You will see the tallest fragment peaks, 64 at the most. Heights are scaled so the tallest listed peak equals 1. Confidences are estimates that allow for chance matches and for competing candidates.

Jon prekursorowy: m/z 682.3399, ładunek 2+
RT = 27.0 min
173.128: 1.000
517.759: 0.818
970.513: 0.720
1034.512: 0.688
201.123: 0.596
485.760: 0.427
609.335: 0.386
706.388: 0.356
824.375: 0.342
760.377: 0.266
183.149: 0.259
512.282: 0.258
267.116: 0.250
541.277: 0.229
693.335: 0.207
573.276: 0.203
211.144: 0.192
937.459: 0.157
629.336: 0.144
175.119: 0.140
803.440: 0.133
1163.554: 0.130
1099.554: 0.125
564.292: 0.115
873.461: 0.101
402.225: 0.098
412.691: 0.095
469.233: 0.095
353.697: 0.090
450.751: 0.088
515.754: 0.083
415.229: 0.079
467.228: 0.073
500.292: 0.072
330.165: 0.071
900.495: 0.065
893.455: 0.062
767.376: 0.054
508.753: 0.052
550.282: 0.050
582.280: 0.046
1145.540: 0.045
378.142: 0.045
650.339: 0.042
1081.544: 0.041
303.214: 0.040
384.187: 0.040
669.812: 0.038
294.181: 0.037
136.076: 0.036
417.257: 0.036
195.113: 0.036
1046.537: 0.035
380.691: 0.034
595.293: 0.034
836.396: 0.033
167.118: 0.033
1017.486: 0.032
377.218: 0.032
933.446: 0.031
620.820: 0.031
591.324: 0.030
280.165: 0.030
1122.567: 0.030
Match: SLEPLMEM[Oxidation]NKR
Estimated probability: 0.99
Other possibilities: n/a
Chemical formula: C56H98N16O19S2 | Precursor error: +1.2 ppm | Intensity explained: 72% | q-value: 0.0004 | Protein: Disks large homolog 2 (Dlg2, Q91XM9) | Protein positions: 782-792
Peaks accounted for:
- a2+, 173.13
- y1+, 175.12
- internal-PL-CO, 183.15
- b2+, 201.12
- internal-PL, 211.14
- y2+, 303.21
- b3+, 330.17
- y6-CH4SO++, 380.69
- y6++, 412.69
- y3+, 417.26
- y7++, 469.23
- y8-CH4SO++, 485.76
- y4-CH4SO+, 500.29
- y8-H2O++, 508.75
- y8++, 517.76
- y9-CH4SO++, 550.28
- y4+, 564.29
- y9-H2O++, 573.28
- y9++, 582.28
- y5-CH4SO+, 629.34
- prec-CH4SO++, 650.34
- y5+, 693.34
- y6-CH4SO+, 760.38
- y6+, 824.38
- y7-CH4SO+, 873.46
- y7+, 937.46
- y8-CH4SO+, 970.51
- y8-NH3+, 1017.49
- y8+, 1034.51
- y9-CH4SO+, 1099.55
- y9-H2O+, 1145.54
- y9+, 1163.55

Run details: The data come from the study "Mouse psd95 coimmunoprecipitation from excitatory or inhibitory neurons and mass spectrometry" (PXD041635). The sample under study is from Mus musculus. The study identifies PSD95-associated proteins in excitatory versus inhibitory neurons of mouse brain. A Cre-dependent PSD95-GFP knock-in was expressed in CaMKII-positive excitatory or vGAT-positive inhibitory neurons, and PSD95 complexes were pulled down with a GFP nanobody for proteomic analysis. Recorded for this sample: genotype: PSD95-GFP knock-in, Cre in vGAT inhibitory neurons; neuron type: inhibitory; extract: GFP nanobody pull-down of PSD95 complexes. Proteolytic enzyme: trypsin. The instrument was LTQ, and the fragmentation method was HCD.